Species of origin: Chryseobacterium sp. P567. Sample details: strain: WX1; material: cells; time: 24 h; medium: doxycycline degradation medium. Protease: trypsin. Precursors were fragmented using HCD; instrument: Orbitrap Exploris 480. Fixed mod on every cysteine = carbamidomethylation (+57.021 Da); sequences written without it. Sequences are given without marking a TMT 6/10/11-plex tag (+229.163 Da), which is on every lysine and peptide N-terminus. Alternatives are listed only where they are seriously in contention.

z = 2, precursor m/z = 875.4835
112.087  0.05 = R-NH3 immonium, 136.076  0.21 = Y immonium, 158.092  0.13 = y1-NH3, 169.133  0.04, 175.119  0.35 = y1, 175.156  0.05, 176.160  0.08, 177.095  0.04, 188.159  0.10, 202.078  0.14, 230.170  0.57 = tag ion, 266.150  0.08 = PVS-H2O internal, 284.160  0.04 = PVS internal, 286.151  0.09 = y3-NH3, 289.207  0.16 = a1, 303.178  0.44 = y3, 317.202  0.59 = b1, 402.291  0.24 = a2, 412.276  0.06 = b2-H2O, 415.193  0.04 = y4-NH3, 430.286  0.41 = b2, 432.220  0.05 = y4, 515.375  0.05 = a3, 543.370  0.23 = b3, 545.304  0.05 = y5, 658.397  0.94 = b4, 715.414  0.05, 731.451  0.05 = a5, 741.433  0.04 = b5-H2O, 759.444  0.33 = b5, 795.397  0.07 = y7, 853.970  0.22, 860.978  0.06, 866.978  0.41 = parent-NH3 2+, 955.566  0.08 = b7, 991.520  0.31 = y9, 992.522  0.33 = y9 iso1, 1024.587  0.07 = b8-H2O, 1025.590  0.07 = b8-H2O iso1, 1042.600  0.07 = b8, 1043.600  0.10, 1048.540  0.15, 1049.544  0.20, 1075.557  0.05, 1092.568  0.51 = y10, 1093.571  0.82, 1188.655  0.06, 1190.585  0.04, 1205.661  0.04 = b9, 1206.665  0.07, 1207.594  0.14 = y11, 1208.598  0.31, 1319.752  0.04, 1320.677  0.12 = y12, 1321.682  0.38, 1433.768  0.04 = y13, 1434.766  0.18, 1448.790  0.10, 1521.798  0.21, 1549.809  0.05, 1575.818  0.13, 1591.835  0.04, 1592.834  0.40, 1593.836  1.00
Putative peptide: SILDTPVSYLEGAR (very strong)
PTMs: only the fixed ones | Precursor error: +0.7 ppm | Intensity explained: 59% | Backbone bonds with an ion: 11 of 13 | Neutral mass: 1748.952 Da | Specificity: one end was not made by the enzyme